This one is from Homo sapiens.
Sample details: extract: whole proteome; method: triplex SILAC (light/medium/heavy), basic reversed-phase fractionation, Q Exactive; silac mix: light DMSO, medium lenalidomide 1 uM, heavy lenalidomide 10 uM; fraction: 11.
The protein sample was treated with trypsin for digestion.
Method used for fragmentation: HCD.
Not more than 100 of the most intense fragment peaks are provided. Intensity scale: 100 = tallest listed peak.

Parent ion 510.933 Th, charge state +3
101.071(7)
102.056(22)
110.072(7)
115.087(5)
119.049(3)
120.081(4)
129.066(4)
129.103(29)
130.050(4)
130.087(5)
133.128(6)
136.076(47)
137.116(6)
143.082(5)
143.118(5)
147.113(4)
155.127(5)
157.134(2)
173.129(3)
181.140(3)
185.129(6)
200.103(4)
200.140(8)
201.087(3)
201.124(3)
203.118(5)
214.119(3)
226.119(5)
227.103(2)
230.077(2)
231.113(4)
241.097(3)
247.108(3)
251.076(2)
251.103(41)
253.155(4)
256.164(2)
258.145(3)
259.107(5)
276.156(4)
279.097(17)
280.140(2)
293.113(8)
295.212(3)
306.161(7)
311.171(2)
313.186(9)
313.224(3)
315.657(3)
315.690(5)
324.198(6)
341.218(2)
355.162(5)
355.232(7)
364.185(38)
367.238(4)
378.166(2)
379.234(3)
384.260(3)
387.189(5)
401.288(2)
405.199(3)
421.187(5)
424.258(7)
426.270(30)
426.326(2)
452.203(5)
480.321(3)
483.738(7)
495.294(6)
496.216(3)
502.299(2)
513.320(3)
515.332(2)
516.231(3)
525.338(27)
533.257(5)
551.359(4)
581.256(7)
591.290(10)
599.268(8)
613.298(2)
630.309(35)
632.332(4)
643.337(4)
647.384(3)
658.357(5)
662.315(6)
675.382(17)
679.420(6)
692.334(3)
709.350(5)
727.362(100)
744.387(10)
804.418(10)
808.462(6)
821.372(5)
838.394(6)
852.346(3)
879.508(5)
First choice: AKLAQYEPPQEEK [0.99]
PTMs: none | Matched intensity: 54% | Source protein: c-Myc-binding protein (MYCBP, Q99417) | Location: 88-100 | Observed mass: 1529.777 Da | Residues the ladder does not order: A1-K2, Q5-Y6
Assignments:
* 101.071 = Q immonium
* 102.056 = E immonium
* 129.103 = y_1-18
* 130.087 = y_1-17
* 136.076 = Y immonium
* 147.113 = y_1
* 157.134 = int(LA-28)
* 185.129 = int(LA)
* 200.103 = int(AQ)
* 200.140 = b_2
* 226.119 = int(PQ)
* 227.103 = int(EP)
* 258.145 = y_2-18
* 276.156 = y_2
* 293.113 = int(YE)
* 295.212 = b_3-18
* 313.186 = int(LAQ)
* 313.224 = b_3
* 315.657 = y_5^2
* 355.162 = int(PQE)
* 364.185 = y_6^2
* 367.238 = b_4-17
* 384.260 = b_4
* 387.189 = y_3-18
* 405.199 = y_3
* 495.294 = b_5-17
* 516.231 = y_4-17
* 533.257 = y_4
* 581.256 = int(PPQEE)
* 630.309 = y_5
* 647.384 = a_6
* 658.357 = b_6-17
* 675.382 = b_6
* 709.350 = y_6-18
* 727.362 = y_6
* 804.418 = b_7
* 838.394 = y_7-18